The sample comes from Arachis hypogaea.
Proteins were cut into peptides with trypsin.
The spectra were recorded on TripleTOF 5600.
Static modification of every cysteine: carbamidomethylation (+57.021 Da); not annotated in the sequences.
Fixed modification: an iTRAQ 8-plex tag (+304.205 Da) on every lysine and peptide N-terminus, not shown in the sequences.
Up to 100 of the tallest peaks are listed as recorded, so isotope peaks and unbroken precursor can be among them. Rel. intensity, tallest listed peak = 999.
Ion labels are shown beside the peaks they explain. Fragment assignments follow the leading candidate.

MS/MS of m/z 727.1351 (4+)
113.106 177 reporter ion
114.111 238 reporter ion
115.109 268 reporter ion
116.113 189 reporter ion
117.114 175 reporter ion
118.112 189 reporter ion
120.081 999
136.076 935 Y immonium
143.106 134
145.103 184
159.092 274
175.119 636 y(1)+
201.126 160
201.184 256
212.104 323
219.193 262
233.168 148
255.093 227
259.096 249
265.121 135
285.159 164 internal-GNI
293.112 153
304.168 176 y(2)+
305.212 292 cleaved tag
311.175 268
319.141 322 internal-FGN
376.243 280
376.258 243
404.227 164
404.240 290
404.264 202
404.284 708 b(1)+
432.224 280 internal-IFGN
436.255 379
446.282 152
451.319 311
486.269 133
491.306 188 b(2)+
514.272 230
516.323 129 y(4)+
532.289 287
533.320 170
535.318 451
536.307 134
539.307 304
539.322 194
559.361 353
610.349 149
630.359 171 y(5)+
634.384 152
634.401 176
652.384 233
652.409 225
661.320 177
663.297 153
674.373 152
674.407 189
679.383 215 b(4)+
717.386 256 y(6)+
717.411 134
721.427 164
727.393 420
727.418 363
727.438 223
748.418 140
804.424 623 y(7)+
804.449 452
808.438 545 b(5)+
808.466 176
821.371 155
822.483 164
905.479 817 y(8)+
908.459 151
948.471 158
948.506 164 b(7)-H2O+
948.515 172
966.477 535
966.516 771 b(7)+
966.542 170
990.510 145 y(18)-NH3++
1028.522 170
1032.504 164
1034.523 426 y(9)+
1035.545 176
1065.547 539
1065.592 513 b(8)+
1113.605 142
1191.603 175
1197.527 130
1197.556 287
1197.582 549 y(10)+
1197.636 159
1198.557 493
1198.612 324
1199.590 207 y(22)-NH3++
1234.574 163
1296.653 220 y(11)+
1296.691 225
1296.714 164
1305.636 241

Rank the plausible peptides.
VSSTETGVIFGNIVYETSSNVLER
Reliability: 99%
Lower-ranked matches: none found